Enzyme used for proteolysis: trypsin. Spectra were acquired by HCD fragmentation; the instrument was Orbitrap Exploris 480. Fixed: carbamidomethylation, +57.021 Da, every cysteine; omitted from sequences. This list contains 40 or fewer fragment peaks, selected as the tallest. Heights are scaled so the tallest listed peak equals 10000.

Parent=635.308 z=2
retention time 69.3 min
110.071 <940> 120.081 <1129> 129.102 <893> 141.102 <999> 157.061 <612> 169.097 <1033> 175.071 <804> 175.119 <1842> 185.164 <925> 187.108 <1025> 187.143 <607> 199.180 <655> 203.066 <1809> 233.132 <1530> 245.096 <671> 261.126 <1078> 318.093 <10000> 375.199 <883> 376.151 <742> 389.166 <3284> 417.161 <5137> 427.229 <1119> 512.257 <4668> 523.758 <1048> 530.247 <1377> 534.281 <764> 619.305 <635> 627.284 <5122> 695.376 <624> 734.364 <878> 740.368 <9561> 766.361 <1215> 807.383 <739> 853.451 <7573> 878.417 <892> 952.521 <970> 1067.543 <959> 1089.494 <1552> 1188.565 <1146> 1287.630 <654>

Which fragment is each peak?
110.07: immonium H
175.07: a2
175.12: y1
203.07: b2
318.09: b3
375.20: y3
389.17: a4
417.16: b4
427.23: y7++
512.26: y4
530.25: b5
534.28: y9++
627.28: y5
740.37: y6
853.45: y7
952.52: y8
1067.54: y9

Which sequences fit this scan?
- SDDVILDHAER (99%)

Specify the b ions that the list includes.
b2, b3, b4 and b5.

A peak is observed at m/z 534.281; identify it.
Assignment for m/z 534.281: y9++, i.e. the last 9 residues (DVILDHAER), charge 2+.

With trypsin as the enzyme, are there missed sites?
No missed sites.